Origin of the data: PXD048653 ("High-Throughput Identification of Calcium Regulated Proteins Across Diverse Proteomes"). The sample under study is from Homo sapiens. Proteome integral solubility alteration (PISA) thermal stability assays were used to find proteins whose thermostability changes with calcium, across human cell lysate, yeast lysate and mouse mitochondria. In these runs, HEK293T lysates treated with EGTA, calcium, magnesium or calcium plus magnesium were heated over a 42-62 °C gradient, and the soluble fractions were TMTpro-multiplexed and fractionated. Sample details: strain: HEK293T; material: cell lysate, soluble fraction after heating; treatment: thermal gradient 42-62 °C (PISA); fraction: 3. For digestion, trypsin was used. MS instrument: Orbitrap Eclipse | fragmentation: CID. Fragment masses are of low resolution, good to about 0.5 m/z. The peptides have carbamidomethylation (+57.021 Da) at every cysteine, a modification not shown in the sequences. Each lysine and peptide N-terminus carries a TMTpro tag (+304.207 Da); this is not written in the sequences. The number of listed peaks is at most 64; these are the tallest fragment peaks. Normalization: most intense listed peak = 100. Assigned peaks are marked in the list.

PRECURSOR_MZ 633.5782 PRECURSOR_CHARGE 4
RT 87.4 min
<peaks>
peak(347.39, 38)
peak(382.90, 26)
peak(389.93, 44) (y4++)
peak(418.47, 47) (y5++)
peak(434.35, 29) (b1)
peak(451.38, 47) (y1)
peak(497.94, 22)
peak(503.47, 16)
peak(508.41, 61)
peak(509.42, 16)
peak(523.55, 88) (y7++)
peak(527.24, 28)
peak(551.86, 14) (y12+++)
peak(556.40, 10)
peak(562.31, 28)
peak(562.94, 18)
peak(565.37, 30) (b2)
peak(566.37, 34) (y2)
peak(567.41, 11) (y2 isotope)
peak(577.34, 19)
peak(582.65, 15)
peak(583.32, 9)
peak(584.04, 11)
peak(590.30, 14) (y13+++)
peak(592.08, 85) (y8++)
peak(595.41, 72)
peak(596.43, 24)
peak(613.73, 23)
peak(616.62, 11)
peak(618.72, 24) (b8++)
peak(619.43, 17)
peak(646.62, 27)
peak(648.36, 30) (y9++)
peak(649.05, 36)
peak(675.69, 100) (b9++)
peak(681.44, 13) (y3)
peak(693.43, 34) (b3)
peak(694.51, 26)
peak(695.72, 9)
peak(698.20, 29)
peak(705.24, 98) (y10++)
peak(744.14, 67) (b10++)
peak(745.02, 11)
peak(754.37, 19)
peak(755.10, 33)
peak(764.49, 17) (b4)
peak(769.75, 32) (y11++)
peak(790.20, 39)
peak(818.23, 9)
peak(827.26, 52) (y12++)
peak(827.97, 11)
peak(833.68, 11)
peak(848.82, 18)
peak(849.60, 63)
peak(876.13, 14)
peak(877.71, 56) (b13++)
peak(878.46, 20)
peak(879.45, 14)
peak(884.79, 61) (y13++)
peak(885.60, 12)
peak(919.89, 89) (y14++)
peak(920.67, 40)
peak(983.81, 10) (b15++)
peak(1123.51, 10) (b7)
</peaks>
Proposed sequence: EMQADDELLHPLGPDDK
Chance of being right: 0.99
Could also be: nothing close
Modifications: only the fixed ones | Formula: C97[13C]14H177N23[15N]4O37S | Monoisotopic mass: 2530.2870 Da | Error: -1.3 ppm | Share of listed intensity explained: 56% | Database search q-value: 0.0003 | Order taken from the database: P11-L12